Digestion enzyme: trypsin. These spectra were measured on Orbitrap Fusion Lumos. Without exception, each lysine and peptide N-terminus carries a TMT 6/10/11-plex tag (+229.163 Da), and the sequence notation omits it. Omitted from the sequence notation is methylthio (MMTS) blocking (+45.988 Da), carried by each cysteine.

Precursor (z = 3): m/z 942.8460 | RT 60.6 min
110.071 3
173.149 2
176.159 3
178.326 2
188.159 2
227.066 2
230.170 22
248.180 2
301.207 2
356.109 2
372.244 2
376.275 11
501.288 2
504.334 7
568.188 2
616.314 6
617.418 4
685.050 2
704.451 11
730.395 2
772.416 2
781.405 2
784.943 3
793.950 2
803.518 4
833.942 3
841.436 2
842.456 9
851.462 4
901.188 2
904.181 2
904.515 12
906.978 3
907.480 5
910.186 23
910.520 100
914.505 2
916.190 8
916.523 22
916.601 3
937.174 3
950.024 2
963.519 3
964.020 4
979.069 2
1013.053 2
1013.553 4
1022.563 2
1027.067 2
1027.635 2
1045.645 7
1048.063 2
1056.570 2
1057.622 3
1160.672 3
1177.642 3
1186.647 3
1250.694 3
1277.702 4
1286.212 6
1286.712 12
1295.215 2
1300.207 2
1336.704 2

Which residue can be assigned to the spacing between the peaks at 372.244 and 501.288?
Taking the difference yields 129.044, in agreement with glutamate (E), residue mass 129.043.

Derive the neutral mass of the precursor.
First m/z − 1.00728, then × 3: 2825.516 Da.

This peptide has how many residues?
18 amino acid residues.

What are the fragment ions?
ion	m/z
y(1) +K	376.275
y(2) +Q	504.334
y(3) +L	617.418
y(4) +S	704.451
y(5) +V	803.518
y(6) +L	916.601
y(7) +E	1045.645
y(8) +D	1160.672
b(1) +A	301.207
b(2) +A	372.244
b(3) +E	501.288
b(4) +D	616.314
b(5) +R	772.416
y(7)-H2O	1027.635
y(13)-H3PO4++	979.069
b(6)-H3PO4	841.436
b(10)-H3PO4++	784.943
b(11)-H3PO4++	842.456
b(12)-H3PO4++	906.978
b(13)-H3PO4++	963.519
b(14)-H3PO4++	1013.053
b(15)-H3PO4++	1056.570
parent-H3PO4+++	910.186
parent-NH3+++	937.174
intact tag	230.170
b(12)-H3PO4++ 13C	907.480
b(13)-H3PO4++ 13C	964.020
b(14)-H3PO4++ 13C	1013.553

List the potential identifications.
AAEDRS[+79.9663]KQLEDELVSLQK (confidence 0.99)

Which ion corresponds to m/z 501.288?
m/z 501.288 is labelled b(3), which refers to the first 3 residues (AAE), charge 1+.